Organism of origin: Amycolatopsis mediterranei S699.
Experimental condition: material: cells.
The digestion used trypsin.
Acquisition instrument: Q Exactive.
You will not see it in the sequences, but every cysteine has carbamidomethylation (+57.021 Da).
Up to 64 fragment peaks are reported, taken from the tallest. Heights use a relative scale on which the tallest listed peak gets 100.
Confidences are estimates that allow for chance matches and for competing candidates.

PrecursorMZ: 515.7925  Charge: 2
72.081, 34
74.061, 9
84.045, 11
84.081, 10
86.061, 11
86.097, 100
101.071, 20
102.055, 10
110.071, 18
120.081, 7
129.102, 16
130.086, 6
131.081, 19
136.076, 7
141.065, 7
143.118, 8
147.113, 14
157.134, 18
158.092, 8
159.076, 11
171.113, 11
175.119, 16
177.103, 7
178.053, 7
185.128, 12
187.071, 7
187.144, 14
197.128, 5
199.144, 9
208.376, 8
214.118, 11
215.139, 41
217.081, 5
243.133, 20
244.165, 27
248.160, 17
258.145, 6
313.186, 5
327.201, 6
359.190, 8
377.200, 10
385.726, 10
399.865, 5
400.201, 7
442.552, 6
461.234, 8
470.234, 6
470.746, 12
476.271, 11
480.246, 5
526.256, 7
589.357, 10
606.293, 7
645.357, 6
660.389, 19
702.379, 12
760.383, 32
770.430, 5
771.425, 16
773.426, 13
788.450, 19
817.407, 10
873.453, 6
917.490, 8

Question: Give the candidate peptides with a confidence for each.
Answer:
- LEQALVETK (confidence 0.99)

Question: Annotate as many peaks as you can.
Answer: 72.081 (imm V) | 74.061 (imm T) | 84.045 (imm E-H2O) | 84.081 (imm K-NH3) | 86.097 (imm L/I) | 101.071 (imm Q) | 102.055 (imm E) | 129.102 (y1-H2O) | 130.086 (y1-NH3) | 147.113 (y1) | 157.134 (AL-CO internal) | 185.128 (AL internal) | 215.139 (a2) | 243.133 (b2) | 248.160 (y2) | 313.186 (QAL internal) | 359.190 (y3-H2O) | 377.200 (y3) | 385.726 (y7-H2O^2) | 476.271 (y4) | 589.357 (y5) | 660.389 (y6) | 770.430 (y7-H2O) | 771.425 (y7-NH3) | 788.450 (y7) | 917.490 (y8)

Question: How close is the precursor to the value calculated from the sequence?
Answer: m/z (calc) = 515.7926; error = -0.2 ppm.

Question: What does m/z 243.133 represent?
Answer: m/z 243.133 corresponds to b2, i.e. the first 2 residues (LE), charge 1+.

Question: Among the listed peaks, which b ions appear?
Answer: b2.